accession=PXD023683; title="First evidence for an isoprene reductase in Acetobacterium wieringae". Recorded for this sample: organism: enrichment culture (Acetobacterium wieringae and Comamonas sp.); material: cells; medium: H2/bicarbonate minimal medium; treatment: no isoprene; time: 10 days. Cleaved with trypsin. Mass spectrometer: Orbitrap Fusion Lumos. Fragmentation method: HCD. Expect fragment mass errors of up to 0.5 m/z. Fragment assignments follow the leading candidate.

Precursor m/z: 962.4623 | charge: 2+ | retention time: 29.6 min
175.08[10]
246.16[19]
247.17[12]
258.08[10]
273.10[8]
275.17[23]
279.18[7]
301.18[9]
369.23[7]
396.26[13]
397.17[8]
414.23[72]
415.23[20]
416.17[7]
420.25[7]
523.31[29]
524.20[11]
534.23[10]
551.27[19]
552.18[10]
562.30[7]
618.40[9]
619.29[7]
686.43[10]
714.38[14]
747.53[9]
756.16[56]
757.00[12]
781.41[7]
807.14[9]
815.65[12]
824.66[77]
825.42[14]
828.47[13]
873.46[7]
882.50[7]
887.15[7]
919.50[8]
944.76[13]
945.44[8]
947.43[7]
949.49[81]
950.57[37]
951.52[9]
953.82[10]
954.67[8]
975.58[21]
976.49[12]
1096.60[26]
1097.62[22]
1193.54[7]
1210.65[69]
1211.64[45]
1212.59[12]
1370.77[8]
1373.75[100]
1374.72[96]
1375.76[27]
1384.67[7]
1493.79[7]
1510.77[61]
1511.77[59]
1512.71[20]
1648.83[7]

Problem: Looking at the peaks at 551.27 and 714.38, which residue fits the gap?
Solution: The separation is 163.11, consistent with tyrosine (Y) at residue mass 163.06.

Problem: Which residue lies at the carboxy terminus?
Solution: Arginine, symbol R.

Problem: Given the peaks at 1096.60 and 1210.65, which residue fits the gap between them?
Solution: Peak-to-peak difference 114.05; matches asparagine (N), residue mass 114.04.

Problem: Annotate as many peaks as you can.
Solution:
y12 1373.75
y12 isotope 1374.72
y9 949.49
y14 2+ 824.66
b3 414.23
y11 1210.65
y13 1510.77
y13 isotope 1511.77
y13 2+ 756.16
y11 isotope 1211.64
y9 isotope 950.57
a4 523.31
y10 1096.60
y10 isotope 1097.62
b7 975.58
y2 246.16
b4 551.27
b5 714.38
b3-H2O 396.26
b6 828.47
y14-H2O 2+ 815.65
b7 isotope 976.49
y1 175.08
precursor-H2O 2+ 953.82
a5 686.43
y6 618.40
y13-NH3 1493.79
y7 781.41
y11-NH3 1193.54
a7 947.43

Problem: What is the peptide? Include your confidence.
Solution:
  YIHHYNFPAYSVGEAR (confident)

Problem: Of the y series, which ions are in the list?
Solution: y1, y2, y6, y7, y9, y10, y11, y12, y13 and y14.

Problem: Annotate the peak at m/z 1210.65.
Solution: m/z 1210.65 is y11: the last 11 residues (NFPAYSVGEAR), charge 1+.